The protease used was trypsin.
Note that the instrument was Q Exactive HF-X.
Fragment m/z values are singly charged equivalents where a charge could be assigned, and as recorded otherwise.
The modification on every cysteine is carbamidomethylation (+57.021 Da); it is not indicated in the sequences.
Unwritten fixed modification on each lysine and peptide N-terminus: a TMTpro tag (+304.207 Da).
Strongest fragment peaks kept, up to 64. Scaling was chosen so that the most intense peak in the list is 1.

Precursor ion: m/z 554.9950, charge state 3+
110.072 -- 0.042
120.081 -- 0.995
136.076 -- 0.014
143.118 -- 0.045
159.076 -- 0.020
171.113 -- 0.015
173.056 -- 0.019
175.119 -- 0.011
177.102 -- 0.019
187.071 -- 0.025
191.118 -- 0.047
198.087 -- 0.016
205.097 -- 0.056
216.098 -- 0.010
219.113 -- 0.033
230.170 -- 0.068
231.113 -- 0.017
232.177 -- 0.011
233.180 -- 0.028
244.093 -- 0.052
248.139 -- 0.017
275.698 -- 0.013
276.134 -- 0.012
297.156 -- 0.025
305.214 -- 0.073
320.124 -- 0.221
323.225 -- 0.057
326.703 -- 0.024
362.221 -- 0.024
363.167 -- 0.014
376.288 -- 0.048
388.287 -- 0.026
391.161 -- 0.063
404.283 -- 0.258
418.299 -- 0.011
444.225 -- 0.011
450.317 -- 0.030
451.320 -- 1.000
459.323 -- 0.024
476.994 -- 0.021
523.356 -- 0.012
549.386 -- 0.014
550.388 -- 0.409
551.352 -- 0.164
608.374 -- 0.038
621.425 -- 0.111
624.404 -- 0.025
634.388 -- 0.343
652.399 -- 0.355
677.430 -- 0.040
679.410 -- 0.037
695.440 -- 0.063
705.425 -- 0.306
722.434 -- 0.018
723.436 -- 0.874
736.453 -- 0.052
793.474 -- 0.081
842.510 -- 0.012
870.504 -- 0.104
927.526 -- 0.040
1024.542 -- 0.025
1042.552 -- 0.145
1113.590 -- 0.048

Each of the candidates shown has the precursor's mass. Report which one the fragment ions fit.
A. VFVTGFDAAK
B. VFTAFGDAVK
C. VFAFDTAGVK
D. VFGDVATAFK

B. Series b and y, matched ions: 3 for A, 14 for B, 6 for C and 4 for D.

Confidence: very strong
Fragment annotation: 120.081 = F immonium; 143.118 = internal AV-CO; 159.076 = internal DA-CO; 171.113 = internal AV; 173.056 = internal GD; 177.102 = internal FG-CO; 187.071 = internal DA; 191.118 = internal AF-CO; 205.097 = internal FG; 219.113 = internal AF; 244.093 = internal GDA; 275.698 = y2++; 276.134 = internal AFG; 305.214 = cleaved tag; 320.124 = internal FGD; 376.288 = a1; 391.161 = internal AFGD; 404.283 = b1; 451.320 = y1; 523.356 = a2; 550.388 = y2; 551.352 = b2; 621.425 = y3; 624.404 = a3; 634.388 = b3-H2O; 652.399 = b3; 695.440 = a4; 705.425 = b4-H2O; 723.436 = b4; 736.453 = y4; 793.474 = y5; 842.510 = a5; 870.504 = b5; 927.526 = b6; 1024.542 = b7-H2O; 1042.552 = b7; 1113.590 = b8